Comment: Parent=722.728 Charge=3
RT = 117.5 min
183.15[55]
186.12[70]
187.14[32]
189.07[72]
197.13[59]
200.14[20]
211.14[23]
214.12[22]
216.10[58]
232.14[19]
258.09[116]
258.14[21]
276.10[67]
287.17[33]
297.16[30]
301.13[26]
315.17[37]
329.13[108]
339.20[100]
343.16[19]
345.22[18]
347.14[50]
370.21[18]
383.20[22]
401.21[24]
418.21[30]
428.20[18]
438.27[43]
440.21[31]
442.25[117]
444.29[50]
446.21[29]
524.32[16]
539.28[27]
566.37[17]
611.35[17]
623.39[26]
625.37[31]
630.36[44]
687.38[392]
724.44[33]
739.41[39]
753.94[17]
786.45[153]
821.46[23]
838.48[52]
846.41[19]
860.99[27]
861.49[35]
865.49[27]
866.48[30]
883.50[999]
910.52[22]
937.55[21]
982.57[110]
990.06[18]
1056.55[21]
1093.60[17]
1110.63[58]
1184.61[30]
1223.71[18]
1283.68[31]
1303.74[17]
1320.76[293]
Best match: GMSAVNTGKPIQVPVGGEVLGR
Probability: 0.99
Modified residues: none; Explained intensity: 90%; Source protein: ATP synthase subunit beta 2 (atpD2, Q8KAC9); Taxon: Chlorobaculum tepidum; Neutral mass: 2165.162 Da; Residues the ladder does not order: G1-M2, N6-K9, G21-R22
Peak labels: 183.15 is int PI-CO, 186.12 is int GK, 189.07 is b(2), 197.13 is int VP, 211.14 is int PI, 214.12 is int VN, 216.10 is int NT, 232.14 is y(2), 258.09 is b(3)-H2O, 258.14 is int SAV, 276.10 is b(3), 287.17 is y(5)++, 297.16 is int VNT-H2O, 315.17 is int VNT, 329.13 is b(4)-H2O, 339.20 is int PIQ, 343.16 is int VGGE, 345.22 is y(3), 347.14 is b(4), 401.21 is int NTGK, 418.21 is a(5), 428.20 is b(5)-H2O, 438.27 is int PIQV, 440.21 is int PVGGE, 442.25 is y(9)++, 444.29 is y(4), 446.21 is b(5), 539.28 is int PVGGEV, 630.36 is y(6), 687.38 is y(7), 786.45 is y(8), 846.41 is b(9), 860.99 is y(17)++, 861.49 is y(17)++ M+1, 865.49 is y(9)-H2O, 866.48 is y(9)-NH3, 883.50 is y(9), 910.52 is y(18)++, 982.57 is y(10), 1056.55 is b(11), 1093.60 is y(11)-NH3, 1110.63 is y(11), 1184.61 is b(12), 1223.71 is y(12), 1283.68 is b(13), 1303.74 is y(13)-NH3, 1320.76 is y(13)

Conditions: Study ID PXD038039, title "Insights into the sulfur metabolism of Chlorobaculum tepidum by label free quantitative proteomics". Sampled organism(s): Chlorobaculum tepidum TLS. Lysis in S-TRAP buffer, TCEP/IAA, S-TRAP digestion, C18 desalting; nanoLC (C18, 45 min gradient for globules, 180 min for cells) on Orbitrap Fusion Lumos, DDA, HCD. Experimental condition: material: whole cell lysate; time: 20 hours post incubation. Digested with trypsin. Ion dissociation was performed by HCD.